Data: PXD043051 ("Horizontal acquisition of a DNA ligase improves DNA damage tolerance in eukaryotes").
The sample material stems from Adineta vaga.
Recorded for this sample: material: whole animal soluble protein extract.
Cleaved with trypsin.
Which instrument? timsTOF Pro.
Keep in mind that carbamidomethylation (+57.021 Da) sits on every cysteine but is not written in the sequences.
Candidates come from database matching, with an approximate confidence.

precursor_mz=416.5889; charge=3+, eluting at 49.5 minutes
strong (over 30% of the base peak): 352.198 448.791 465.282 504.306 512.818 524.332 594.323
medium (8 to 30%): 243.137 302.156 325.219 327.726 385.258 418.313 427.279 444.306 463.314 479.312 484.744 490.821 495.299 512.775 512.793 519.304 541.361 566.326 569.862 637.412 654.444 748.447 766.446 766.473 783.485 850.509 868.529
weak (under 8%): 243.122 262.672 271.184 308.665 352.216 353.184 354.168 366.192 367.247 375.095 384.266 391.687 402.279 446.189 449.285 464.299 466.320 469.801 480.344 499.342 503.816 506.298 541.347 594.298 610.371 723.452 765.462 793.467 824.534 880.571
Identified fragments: none
Best hit: unknown